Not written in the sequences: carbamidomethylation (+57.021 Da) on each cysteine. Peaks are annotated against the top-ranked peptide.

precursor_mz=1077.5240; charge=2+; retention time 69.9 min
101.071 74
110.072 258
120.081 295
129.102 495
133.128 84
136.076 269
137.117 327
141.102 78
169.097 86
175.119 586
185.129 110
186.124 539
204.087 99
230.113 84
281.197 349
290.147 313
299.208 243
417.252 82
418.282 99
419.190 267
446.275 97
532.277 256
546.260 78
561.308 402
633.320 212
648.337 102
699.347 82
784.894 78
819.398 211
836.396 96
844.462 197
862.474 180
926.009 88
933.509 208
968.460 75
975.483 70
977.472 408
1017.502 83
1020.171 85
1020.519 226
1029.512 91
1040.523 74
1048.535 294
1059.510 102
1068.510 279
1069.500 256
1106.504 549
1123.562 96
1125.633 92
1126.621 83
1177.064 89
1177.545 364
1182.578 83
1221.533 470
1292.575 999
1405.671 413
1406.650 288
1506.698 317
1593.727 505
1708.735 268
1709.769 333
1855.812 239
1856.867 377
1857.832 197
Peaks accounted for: Imm-F at 120.08 | b2-NH3 at 169.10 | y1 at 175.12 | int(IA) at 185.13 | b2 at 186.12 | b3-H2O at 281.20 | y2 at 290.15 | b3 at 299.21 | a4 at 418.28 | y3 at 419.19 | b4 at 446.28 | y4 at 532.28 | b5 at 561.31 | y5 at 633.32 | b6 at 648.34 | y6 at 819.40 | b8-H2O at 844.46 | b8 at 862.47 | b9 at 933.51 | y8 at 977.47 | b10 at 1048.54 | precursor-H2O++ at 1068.51 | y9 at 1106.50 | y10 at 1221.53 | y11 at 1292.58 | y12 at 1405.67 | y13 at 1506.70 | y14 at 1593.73 | y15 at 1708.74 | y16 at 1855.81
Candidates:
#1 GKLFDSTIADEGTWTLEDR, very strong
Chemical formula: C94H144N24O34
Bond coverage: 16 of 18
From protein: NudC domain-containing protein 2 (NUDCD2, Q8WVJ2)
Residues: 64-82
Organism: Homo sapiens
Measured neutral mass: 2153.033 Da
Order not fixed by the main ion series: G1-K2, G12-T13

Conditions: Taxonomy: Homo sapiens. Sample conditions: extract: whole proteome; method: triplex SILAC (light/medium/heavy), basic reversed-phase fractionation, Q Exactive; silac mix: light DMSO, medium lenalidomide 1 uM, heavy lenalidomide 10 uM; fraction: 03. Enzyme: trypsin. Method used for fragmentation: HCD.